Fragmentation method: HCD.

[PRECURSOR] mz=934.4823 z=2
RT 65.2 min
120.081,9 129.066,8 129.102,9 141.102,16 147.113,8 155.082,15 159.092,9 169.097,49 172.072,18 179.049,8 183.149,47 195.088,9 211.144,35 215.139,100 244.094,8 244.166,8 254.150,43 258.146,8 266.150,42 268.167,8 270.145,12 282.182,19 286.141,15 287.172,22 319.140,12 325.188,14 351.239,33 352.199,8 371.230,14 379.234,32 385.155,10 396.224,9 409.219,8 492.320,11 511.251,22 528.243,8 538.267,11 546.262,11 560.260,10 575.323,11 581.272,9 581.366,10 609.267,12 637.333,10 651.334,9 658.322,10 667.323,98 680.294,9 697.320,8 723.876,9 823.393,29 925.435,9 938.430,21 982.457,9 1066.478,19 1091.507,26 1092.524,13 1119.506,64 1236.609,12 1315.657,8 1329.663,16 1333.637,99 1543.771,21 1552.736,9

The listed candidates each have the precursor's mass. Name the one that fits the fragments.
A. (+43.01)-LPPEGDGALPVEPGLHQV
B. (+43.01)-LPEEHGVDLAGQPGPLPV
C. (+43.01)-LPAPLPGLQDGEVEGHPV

Chosen: C ((+43.01)-LPAPLPGLQDGEVEGHPV). The number of matched b and y ions is 2 for A, 3 for B and 15 for C.

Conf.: high
Peak assignments:
129.10	a1
141.10	internal PA-CO
155.08	internal PG
169.10	internal PA
183.15	internal PL-CO
195.09	internal GH
211.14	internal PL
215.14	y2
244.09	internal QD
254.15	b2
266.15	internal PAP
268.17	internal LPG
282.18	internal APL
286.14	internal GEV
325.19	b3
352.20	y3
379.23	internal PAPL
396.22	internal PGLQ
409.22	y4
511.25	internal PGLQD
538.27	y5
581.27	y11-H2O 2+
637.33	y6
658.32	y13-H2O 2+
667.32	y13 2+
723.88	y14 2+
823.39	y8
938.43	y9
1066.48	y10
1236.61	y12
1333.64	y13
1543.77	y15